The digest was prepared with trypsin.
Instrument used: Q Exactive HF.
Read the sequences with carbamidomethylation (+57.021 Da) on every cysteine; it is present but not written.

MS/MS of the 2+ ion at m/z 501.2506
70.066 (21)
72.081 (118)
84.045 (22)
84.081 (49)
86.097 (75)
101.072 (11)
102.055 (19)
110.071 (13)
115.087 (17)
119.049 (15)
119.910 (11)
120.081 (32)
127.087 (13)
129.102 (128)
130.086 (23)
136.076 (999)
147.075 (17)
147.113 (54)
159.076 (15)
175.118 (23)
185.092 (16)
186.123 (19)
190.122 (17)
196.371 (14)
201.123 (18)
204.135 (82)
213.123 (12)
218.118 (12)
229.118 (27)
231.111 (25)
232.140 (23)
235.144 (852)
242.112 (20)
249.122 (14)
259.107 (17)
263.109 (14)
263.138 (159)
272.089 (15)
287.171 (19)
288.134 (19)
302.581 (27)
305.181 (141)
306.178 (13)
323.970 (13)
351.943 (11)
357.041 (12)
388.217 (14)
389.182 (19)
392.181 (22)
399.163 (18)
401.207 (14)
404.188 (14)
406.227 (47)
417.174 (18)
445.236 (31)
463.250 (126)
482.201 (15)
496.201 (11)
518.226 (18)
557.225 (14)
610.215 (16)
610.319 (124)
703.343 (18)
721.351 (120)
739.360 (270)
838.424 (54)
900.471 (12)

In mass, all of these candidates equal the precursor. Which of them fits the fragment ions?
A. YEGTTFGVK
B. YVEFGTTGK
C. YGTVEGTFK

B

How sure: 0.99
Explained peaks:
147.113 → y1+
204.135 → y2+
305.181 → y3+
406.227 → y4+
463.250 → y5+
610.319 → y6+
739.360 → y7+
838.424 → y8+
263.138 → b2+
392.181 → b3+
129.102 → y1-H2O+
130.086 → y1-NH3+
186.123 → y2-H2O+
287.171 → y3-H2O+
388.217 → y4-H2O+
445.236 → y5-H2O+
721.351 → y7-H2O+
235.144 → a2+
159.076 → internal GT
201.123 → internal VE-CO
229.118 → internal VE
72.081 → imm V
84.045 → imm E-H2O
84.081 → imm K-NH3
102.055 → imm E
120.081 → imm F
136.076 → imm Y